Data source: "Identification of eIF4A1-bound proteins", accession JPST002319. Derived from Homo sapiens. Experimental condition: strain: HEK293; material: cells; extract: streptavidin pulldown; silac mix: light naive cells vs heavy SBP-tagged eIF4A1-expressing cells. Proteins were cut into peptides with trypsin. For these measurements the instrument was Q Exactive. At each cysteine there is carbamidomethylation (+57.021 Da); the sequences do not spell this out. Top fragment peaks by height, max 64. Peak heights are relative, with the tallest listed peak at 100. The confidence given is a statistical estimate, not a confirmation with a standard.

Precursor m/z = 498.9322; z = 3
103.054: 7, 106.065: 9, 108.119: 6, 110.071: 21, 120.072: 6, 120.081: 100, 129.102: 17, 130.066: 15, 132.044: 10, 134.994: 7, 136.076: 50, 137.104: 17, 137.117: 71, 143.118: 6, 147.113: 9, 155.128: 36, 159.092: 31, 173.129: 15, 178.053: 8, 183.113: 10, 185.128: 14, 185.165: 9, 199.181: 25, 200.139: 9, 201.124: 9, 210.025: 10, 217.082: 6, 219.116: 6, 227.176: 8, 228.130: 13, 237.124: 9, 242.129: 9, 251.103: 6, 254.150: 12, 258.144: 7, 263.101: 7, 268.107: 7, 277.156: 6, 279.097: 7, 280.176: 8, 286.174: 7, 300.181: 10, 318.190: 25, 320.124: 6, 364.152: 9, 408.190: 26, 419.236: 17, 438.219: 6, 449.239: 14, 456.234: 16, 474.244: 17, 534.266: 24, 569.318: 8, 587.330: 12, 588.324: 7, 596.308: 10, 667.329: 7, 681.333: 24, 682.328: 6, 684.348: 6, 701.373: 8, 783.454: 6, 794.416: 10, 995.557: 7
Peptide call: K(+8.01)YSSLNLFDTYK(+8.01), almost certain, 99%
Mods: a heavy SILAC label on K1 and a heavy SILAC label on K12 | Calculated monoisotopic mass: 1493.7737 Da | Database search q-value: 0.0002 | Protein's organism: Homo sapiens | Neutral mass: 1493.775 Da | Stretches of unproven order: K1-Y2
Identified fragments: {"120.081": "immonium F", "136.076": "immonium Y", "137.117": "y(1)-H2O+", "155.128": "y(1)+", "300.181": "b(2)+", "318.190": "y(2)+", "364.152": "internal-FDT", "419.236": "y(3)+", "456.234": "b(4)-H2O+", "474.244": "b(4)+", "534.266": "y(4)+", "569.318": "b(5)-H2O+", "587.330": "b(5)+", "681.333": "y(5)+", "684.348": "b(6)-NH3+", "701.373": "b(6)+", "794.416": "y(6)+"}